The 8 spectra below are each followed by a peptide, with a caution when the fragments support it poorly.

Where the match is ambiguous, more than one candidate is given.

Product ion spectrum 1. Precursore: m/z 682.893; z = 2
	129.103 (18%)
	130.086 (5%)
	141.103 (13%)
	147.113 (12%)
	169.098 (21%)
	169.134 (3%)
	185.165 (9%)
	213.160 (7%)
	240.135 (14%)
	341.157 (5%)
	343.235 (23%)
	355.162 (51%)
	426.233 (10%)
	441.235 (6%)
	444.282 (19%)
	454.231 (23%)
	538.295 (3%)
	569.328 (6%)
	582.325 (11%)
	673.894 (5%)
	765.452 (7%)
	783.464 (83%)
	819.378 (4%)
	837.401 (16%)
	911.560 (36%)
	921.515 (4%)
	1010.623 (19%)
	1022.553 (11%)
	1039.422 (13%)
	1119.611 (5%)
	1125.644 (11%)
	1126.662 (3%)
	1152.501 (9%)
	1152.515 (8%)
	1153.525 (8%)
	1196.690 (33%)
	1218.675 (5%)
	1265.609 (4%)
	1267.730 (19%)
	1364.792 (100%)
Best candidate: PAADVKPIETPVK
Posterior probability: 99%
Bonds covered: 10 of 12
Species: Trichoplusia ni
Assigned peaks:
	129.103 (18%) <y1-H2O+>
	130.086 (5%) <y1-NH3+>
	141.103 (13%) <a2+>
	147.113 (12%) <y1+>
	169.098 (21%) <b2+>
	169.134 (3%) <?>
	185.165 (9%) <?>
	213.160 (7%) <?>
	240.135 (14%) <b3+>
	341.157 (5%) <?>
	343.235 (23%) <y3+>
	355.162 (51%) <b4+>
	426.233 (10%) <a5+>
	441.235 (6%) <int. PIET>
	444.282 (19%) <y4+>
	454.231 (23%) <b5+>
	538.295 (3%) <?>
	569.328 (6%) <?>
	582.325 (11%) <b6+>
	673.894 (5%) <prec-H2O++>
	765.452 (7%) <y7-H2O+>
	783.464 (83%) <y7+>
	819.378 (4%) <?>
	837.401 (16%) <?>
	911.560 (36%) <y8+>
	921.515 (4%) <?>
	1010.623 (19%) <y9+>
	1022.553 (11%) <b10+>
	1039.422 (13%) <?>
	1119.611 (5%) <b11+>
	1125.644 (11%) <y10+>
	1126.662 (3%) <?>
	1152.501 (9%) <?>
	1152.515 (8%) <?>
	1153.525 (8%) <?>
	1196.690 (33%) <y11+>
	1218.675 (5%) <b12+>
	1265.609 (4%) <?>
	1267.730 (19%) <y12+>
	1364.792 (100%) <?>

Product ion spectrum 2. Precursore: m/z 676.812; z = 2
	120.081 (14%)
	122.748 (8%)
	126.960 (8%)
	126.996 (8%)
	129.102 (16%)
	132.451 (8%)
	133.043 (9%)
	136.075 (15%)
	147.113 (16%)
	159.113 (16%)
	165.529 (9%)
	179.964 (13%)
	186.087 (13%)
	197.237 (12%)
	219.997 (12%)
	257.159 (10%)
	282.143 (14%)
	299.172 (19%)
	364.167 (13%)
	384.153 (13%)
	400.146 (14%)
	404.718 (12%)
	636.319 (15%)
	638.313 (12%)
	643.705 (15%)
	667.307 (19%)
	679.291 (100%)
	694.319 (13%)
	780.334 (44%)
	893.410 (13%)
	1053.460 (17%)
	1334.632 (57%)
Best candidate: QGLC[Carbamidomethyl]LTPSMC[Carbamidomethyl]GK as its M+1 isotope
Posterior probability: 99%
Bonds covered: 7 of 11
Species: Trichoplusia ni
Assigned peaks:
	120.081 (14%) <?>
	122.748 (8%) <?>
	126.960 (8%) <?>
	126.996 (8%) <?>
	129.102 (16%) <y1-H2O+>
	132.451 (8%) <?>
	133.043 (9%) <immonium C(cam)>
	136.075 (15%) <?>
	147.113 (16%) <y1+>
	159.113 (16%) <?>
	165.529 (9%) <?>
	179.964 (13%) <?>
	186.087 (13%) <b2+>
	197.237 (12%) <?>
	219.997 (12%) <?>
	257.159 (10%) <?>
	282.143 (14%) <b3-NH3+>
	299.172 (19%) <b3+>
	364.167 (13%) <y3+>
	384.153 (13%) <?>
	400.146 (14%) <?>
	404.718 (12%) <?>
	636.319 (15%) <?>
	638.313 (12%) <?>
	643.705 (15%) <?>
	667.307 (19%) <prec-H2O++>
	679.291 (100%) <y6+>
	694.319 (13%) <?>
	780.334 (44%) <y7+>
	893.410 (13%) <y8+>
	1053.460 (17%) <y9+>
	1334.632 (57%) <?>

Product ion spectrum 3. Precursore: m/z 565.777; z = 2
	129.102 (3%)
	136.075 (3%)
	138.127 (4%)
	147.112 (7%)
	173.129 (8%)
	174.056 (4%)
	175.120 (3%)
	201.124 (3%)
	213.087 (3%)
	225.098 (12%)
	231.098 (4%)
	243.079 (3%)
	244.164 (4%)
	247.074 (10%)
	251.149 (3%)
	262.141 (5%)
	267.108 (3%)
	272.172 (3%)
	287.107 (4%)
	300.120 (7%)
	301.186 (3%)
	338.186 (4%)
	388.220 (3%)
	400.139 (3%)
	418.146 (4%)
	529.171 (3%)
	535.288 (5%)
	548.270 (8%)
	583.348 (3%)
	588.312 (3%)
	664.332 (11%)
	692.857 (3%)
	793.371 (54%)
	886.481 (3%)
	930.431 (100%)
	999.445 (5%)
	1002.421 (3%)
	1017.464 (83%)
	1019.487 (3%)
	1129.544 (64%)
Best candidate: ISHEEFSGPK
Posterior probability: 99%
Bonds covered: 9 of 9
Assigned peaks:
	129.102 (3%) <y1-H2O+>
	136.075 (3%) <?>
	138.127 (4%) <?>
	147.112 (7%) <y1+>
	173.129 (8%) <a2+>
	174.056 (4%) <?>
	175.120 (3%) <?>
	201.124 (3%) <b2+>
	213.087 (3%) <?>
	225.098 (12%) <int. SH>
	231.098 (4%) <?>
	243.079 (3%) <?>
	244.164 (4%) <y2+>
	247.074 (10%) <?>
	251.149 (3%) <?>
	262.141 (5%) <?>
	267.108 (3%) <int. HE>
	272.172 (3%) <?>
	287.107 (4%) <?>
	300.120 (7%) <?>
	301.186 (3%) <y3+>
	338.186 (4%) <b3+>
	388.220 (3%) <y4+>
	400.139 (3%) <?>
	418.146 (4%) <?>
	529.171 (3%) <?>
	535.288 (5%) <y5+>
	548.270 (8%) <?>
	583.348 (3%) <?>
	588.312 (3%) <?>
	664.332 (11%) <y6+>
	692.857 (3%) <?>
	793.371 (54%) <y7+>
	886.481 (3%) <?>
	930.431 (100%) <y8+>
	999.445 (5%) <y9-H2O+>
	1002.421 (3%) <?>
	1017.464 (83%) <y9+>
	1019.487 (3%) <?>
	1129.544 (64%) <?>

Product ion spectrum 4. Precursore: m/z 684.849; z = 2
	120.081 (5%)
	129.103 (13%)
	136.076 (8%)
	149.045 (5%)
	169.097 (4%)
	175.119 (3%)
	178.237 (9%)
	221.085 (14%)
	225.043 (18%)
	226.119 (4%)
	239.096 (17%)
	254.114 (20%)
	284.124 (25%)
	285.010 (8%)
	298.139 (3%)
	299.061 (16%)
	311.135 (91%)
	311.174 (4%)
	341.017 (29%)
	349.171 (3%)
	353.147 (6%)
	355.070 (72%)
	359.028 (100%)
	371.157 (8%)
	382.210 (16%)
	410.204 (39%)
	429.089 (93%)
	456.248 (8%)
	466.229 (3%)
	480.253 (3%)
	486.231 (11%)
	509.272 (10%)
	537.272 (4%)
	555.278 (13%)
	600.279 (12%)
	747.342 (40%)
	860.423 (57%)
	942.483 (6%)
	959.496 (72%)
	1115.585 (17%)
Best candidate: GN[Ammonia-loss]VGVVIFNHSDK
Posterior probability: 70%
Assigned peaks:
	120.081 (5%) <immonium F>
	129.103 (13%) <y1-H2O+>
	136.076 (8%) <?>
	149.045 (5%) <?>
	169.097 (4%) <?>
	175.119 (3%) <?>
	178.237 (9%) <?>
	221.085 (14%) <?>
	225.043 (18%) <?>
	226.119 (4%) <a3+>
	239.096 (17%) <?>
	254.114 (20%) <b3+>
	284.124 (25%) <?>
	285.010 (8%) <?>
	298.139 (3%) <?>
	299.061 (16%) <?>
	311.135 (91%) <b4+>
	311.174 (4%) <?>
	341.017 (29%) <?>
	349.171 (3%) <y3+>
	353.147 (6%) <?>
	355.070 (72%) <?>
	359.028 (100%) <?>
	371.157 (8%) <?>
	382.210 (16%) <a5+>
	410.204 (39%) <b5+>
	429.089 (93%) <?>
	456.248 (8%) <?>
	466.229 (3%) <?>
	480.253 (3%) <y8++>
	486.231 (11%) <y4+>
	509.272 (10%) <b6+>
	537.272 (4%) <?>
	555.278 (13%) <?>
	600.279 (12%) <y5+>
	747.342 (40%) <y6+>
	860.423 (57%) <y7+>
	942.483 (6%) <?>
	959.496 (72%) <y8+>
	1115.585 (17%) <y10+>

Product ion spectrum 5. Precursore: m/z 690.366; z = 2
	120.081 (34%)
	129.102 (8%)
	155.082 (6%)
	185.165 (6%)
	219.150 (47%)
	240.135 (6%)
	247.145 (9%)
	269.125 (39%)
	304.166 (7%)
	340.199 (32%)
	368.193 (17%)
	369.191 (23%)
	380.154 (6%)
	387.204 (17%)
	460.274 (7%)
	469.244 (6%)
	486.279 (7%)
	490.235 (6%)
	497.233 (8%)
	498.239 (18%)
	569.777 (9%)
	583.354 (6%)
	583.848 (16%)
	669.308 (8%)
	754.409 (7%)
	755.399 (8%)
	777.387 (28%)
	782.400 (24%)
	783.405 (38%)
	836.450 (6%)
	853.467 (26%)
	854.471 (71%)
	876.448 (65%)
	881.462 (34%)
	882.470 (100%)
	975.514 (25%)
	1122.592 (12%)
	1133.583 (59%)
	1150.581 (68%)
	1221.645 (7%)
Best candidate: VFGTVVEGMDVVK
Posterior probability: 99%
Bonds covered: 6 of 12
Assigned peaks:
	120.081 (34%) <immonium F>
	129.102 (8%) <y1-H2O+>
	155.082 (6%) <?>
	185.165 (6%) <?>
	219.150 (47%) <a2+>
	240.135 (6%) <?>
	247.145 (9%) <b2+>
	269.125 (39%) <?>
	304.166 (7%) <b3+>
	340.199 (32%) <?>
	368.193 (17%) <?>
	369.191 (23%) <?>
	380.154 (6%) <?>
	387.204 (17%) <b4-H2O+>
	460.274 (7%) <y4+>
	469.244 (6%) <?>
	486.279 (7%) <?>
	490.235 (6%) <?>
	497.233 (8%) <?>
	498.239 (18%) <?>
	569.777 (9%) <?>
	583.354 (6%) <?>
	583.848 (16%) <?>
	669.308 (8%) <?>
	754.409 (7%) <?>
	755.399 (8%) <?>
	777.387 (28%) <y7+>
	782.400 (24%) <?>
	783.405 (38%) <?>
	836.450 (6%) <?>
	853.467 (26%) <?>
	854.471 (71%) <?>
	876.448 (65%) <y8+>
	881.462 (34%) <?>
	882.470 (100%) <?>
	975.514 (25%) <y9+>
	1122.592 (12%) <?>
	1133.583 (59%) <y11+>
	1150.581 (68%) <?>
	1221.645 (7%) <?>

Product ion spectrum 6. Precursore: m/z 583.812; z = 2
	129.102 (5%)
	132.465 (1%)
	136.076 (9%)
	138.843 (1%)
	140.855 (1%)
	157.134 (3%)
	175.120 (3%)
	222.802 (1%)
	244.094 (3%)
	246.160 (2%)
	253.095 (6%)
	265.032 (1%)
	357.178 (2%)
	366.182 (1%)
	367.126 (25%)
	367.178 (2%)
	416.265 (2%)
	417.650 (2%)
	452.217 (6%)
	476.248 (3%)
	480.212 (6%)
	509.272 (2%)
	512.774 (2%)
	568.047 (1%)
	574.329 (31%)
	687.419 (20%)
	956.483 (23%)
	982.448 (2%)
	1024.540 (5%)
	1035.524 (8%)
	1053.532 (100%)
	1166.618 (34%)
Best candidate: IPD[Dehydrated]GDLGTQLR
Posterior probability: 45%
Alternative assignments: IPDGD[Dehydrated]LGTQLR - 45%
The site of the modification is ambiguous.
Species: Spodoptera frugiperda
Assigned peaks, assuming the first:
	129.102 (5%) <?>
	132.465 (1%) <?>
	136.076 (9%) <?>
	138.843 (1%) <?>
	140.855 (1%) <?>
	157.134 (3%) <?>
	175.120 (3%) <y1+>
	222.802 (1%) <?>
	244.094 (3%) <?>
	246.160 (2%) <?>
	253.095 (6%) <?>
	265.032 (1%) <?>
	357.178 (2%) <?>
	366.182 (1%) <?>
	367.126 (25%) <int. PD[Dehydrated]GD>
	367.178 (2%) <?>
	416.265 (2%) <y3+>
	417.650 (2%) <?>
	452.217 (6%) <a5+>
	476.248 (3%) <?>
	480.212 (6%) <b5+>
	509.272 (2%) <?>
	512.774 (2%) <?>
	568.047 (1%) <?>
	574.329 (31%) <y5+>
	687.419 (20%) <y6+>
	956.483 (23%) <y9+>
	982.448 (2%) <?>
	1024.540 (5%) <?>
	1035.524 (8%) <y10-H2O+>
	1053.532 (100%) <y10+>
	1166.618 (34%) <prec+>

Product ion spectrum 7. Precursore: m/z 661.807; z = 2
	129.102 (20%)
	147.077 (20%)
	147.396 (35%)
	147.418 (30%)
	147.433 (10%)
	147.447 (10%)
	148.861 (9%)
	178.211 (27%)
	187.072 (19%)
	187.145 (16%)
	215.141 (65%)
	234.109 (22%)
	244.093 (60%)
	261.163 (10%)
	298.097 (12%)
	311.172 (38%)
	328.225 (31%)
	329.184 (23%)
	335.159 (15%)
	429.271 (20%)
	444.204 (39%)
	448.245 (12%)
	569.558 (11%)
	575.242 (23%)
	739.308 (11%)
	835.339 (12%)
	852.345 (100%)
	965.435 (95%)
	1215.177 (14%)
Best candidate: ADGLLNYMC[Carbamidomethyl]HK as its M+1 isotope
Posterior probability: 99%
Bonds covered: 6 of 10
Assigned peaks:
	129.102 (20%) <y1-H2O+>
	147.077 (20%) <?>
	147.396 (35%) <?>
	147.418 (30%) <?>
	147.433 (10%) <?>
	147.447 (10%) <?>
	148.861 (9%) <?>
	178.211 (27%) <?>
	187.072 (19%) <b2+>
	187.145 (16%) <?>
	215.141 (65%) <?>
	234.109 (22%) <?>
	244.093 (60%) <b3+>
	261.163 (10%) <?>
	298.097 (12%) <int. C[Carbamidomethyl]H>
	311.172 (38%) <?>
	328.225 (31%) <?>
	329.184 (23%) <?>
	335.159 (15%) <?>
	429.271 (20%) <?>
	444.204 (39%) <y3+>
	448.245 (12%) <?>
	569.558 (11%) <?>
	575.242 (23%) <y4+>
	739.308 (11%) <?>
	835.339 (12%) <?>
	852.345 (100%) <y6+>
	965.435 (95%) <y7+>
	1215.177 (14%) <?>

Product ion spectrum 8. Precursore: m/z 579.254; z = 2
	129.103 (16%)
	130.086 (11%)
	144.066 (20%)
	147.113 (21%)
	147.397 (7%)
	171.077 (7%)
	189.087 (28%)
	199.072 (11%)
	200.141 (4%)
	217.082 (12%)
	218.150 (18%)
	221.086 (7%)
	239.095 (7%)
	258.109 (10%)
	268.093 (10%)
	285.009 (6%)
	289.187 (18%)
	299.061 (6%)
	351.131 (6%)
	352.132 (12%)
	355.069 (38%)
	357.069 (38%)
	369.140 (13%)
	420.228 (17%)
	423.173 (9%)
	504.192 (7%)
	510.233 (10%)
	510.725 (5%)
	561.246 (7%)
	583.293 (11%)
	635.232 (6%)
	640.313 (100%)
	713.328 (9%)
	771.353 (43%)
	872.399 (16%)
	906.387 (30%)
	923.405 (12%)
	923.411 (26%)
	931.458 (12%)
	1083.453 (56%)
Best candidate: DTS[Dehydrated]TMGYMAAK
Posterior probability: 90%
Bonds covered: 9 of 10
Assigned peaks:
	129.103 (16%) <y1-H2O+>
	130.086 (11%) <y1-NH3+>
	144.066 (20%) <?>
	147.113 (21%) <y1+>
	147.397 (7%) <?>
	171.077 (7%) <int. TS[Dehydrated]>
	189.087 (28%) <a2+>
	199.072 (11%) <b2-H2O+>
	200.141 (4%) <y2-H2O+>
	217.082 (12%) <b2+>
	218.150 (18%) <y2+>
	221.086 (7%) <?>
	239.095 (7%) <?>
	258.109 (10%) <a3+>
	268.093 (10%) <b3-H2O+>
	285.009 (6%) <?>
	289.187 (18%) <y3+>
	299.061 (6%) <?>
	351.131 (6%) <?>
	352.132 (12%) <int. MGY>
	355.069 (38%) <?>
	357.069 (38%) <?>
	369.140 (13%) <b4-H2O+>
	420.228 (17%) <y4+>
	423.173 (9%) <int. GYMA>
	504.192 (7%) <?>
	510.233 (10%) <?>
	510.725 (5%) <?>
	561.246 (7%) <?>
	583.293 (11%) <y5+>
	635.232 (6%) <?>
	640.313 (100%) <y6+>
	713.328 (9%) <?>
	771.353 (43%) <y7+>
	872.399 (16%) <y8+>
	906.387 (30%) <?>
	923.405 (12%) <?>
	923.411 (26%) <y9-H2O+>
	931.458 (12%) <?>
	1083.453 (56%) <?>

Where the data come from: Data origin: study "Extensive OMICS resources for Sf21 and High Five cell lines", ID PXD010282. The study's record names Spodoptera frugiperda and Trichoplusia ni. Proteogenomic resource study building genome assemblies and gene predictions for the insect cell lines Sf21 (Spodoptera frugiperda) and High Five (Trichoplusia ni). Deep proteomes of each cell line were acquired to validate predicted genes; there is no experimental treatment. Digestion protease: trypsin. Peaks come from MaxQuant's processed lists, in which most multiply charged fragments are given as 1+.